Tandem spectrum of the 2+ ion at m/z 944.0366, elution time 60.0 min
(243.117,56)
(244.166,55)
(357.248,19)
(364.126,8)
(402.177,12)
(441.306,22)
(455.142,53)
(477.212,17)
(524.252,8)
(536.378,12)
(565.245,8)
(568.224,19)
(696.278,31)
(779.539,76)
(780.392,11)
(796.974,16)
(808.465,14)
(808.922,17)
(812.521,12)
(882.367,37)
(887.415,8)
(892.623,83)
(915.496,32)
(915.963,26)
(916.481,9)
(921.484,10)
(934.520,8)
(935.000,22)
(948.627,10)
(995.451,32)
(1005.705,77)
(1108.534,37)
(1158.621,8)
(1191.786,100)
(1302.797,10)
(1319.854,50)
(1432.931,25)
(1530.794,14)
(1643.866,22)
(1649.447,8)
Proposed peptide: MYC[Carbamidomethyl]LQWLLPVLLIPK
Estimated confidence: 0.99
Formula: C92H147N19O19S2 | Bond coverage: 9 of 14 | Order not shown by the fragments: M1-Y2, P9-L12, P14-K15
Peak labels: 244.166: y2; 357.248: y3; 779.539: y7; 892.623: y8; 1005.705: y9; 1191.786: y10; 1319.854: y11; 1432.931: y12; 796.974: y13^2+; 455.142: b3; 568.224: b4; 696.278: b5; 882.367: b6; 995.451: b7; 1108.534: b8; 536.378: internal-PVLLI; 565.245: internal-YC[Carbamidomethyl]LQ

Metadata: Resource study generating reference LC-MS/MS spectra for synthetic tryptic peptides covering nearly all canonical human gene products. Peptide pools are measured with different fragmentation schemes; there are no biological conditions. Recorded for this sample: run type: standard. How were the ions fragmented? By HCD. No biological sample was used; the peptides were synthesised.